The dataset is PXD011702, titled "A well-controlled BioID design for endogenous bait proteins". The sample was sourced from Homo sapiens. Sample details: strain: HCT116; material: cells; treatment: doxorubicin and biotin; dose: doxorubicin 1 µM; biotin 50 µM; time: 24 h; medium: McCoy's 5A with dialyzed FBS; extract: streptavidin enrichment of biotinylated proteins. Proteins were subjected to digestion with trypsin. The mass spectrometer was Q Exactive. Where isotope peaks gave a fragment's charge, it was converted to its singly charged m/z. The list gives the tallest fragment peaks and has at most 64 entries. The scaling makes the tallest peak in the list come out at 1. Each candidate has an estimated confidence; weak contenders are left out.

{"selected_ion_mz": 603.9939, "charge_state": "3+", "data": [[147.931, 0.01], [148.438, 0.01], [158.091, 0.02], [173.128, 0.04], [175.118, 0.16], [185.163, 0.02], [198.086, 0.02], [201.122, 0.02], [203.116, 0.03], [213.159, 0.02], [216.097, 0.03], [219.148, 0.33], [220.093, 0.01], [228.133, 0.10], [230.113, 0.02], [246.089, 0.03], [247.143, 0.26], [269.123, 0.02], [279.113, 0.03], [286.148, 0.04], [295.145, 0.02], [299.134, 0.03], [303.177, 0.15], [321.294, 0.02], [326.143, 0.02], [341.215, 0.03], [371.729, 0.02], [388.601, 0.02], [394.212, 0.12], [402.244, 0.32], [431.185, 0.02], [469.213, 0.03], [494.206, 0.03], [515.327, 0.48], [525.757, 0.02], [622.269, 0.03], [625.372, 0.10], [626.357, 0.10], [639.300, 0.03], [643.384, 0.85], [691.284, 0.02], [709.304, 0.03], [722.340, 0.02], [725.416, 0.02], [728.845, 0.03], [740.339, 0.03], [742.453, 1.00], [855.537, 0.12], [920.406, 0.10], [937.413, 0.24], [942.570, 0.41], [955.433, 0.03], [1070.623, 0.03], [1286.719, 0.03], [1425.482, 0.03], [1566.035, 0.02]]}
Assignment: VFFMNTQSIVQLVQR
Estimated confidence: 99%
Elemental formula: C82H132N22O22S; Theoretical neutral mass: 1808.9607 Da; Mass error: -0.5 ppm; Matched intensity: 89%; Bonds covered: 12 of 14; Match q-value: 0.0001; Protein: Acetyl-CoA carboxylase 1 (ACACA, Q13085); Specificity: one end was not made by the enzyme; Stretches of unproven order: V1-F2, M4-N5
Fragment ions:
175.118	y1
303.177	y2
402.244	y3
515.327	y4
643.384	y5
742.453	y6
371.729	y6(2+)
855.537	y7
942.570	y8
1070.623	y9
247.143	b2
394.212	b3
639.300	b5
740.339	b6
955.433	b8
158.091	y1-NH3
286.148	y2-NH3
626.357	y5-NH3
622.269	b5-NH3
937.413	b8-H2O
219.148	a2
173.128	int SI-CO
185.163	int IV-CO
198.086	int NT-H2O
201.122	int SI
213.159	int IV
216.097	int NT
228.133	int VQ
230.113	int TQ
246.089	int MN
279.113	int FM
295.145	int FF
341.215	int IVQ
431.185	int NTQS
494.206	int FMNT